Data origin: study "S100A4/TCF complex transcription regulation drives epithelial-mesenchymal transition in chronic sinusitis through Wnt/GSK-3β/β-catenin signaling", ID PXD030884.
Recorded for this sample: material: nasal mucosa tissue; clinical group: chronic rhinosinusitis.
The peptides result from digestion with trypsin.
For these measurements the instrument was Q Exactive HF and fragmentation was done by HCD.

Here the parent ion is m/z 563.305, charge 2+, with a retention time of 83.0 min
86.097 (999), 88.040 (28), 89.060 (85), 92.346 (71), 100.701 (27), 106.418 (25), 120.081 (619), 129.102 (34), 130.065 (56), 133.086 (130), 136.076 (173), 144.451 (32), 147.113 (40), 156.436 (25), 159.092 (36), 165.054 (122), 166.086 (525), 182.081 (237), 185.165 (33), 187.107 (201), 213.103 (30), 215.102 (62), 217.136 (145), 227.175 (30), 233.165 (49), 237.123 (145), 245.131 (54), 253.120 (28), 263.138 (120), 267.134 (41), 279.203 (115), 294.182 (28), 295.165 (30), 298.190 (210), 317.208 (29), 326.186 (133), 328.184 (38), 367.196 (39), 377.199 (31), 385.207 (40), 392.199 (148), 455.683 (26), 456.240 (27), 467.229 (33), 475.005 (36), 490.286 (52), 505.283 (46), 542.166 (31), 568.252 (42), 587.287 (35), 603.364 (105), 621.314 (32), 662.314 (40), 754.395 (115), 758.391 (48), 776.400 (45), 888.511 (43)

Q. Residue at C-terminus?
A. F = phenylalanine.

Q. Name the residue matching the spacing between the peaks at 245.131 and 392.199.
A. Subtraction gives 147.068, which matches the residue mass of phenylalanine (F) (147.068).

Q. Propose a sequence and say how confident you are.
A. MIFIPSSIAF, almost certain, 99%

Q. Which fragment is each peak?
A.
86.097 → imm L/I
120.081 → imm F
166.086 → y1
217.136 → a2
237.123 → y2
245.131 → b2
385.207 → int(IPSS)
392.199 → b3
505.283 → b4
758.391 → b7-H2O
776.400 → b7

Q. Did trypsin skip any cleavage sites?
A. Zero.

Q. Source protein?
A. Estradiol 17-beta-dehydrogenase 11 (HSD17B11, Q8NBQ5), residues 256 to 265.

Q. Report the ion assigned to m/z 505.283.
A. m/z 505.283 is identified as b4, representing the first 4 residues (MIFI), charge 1+.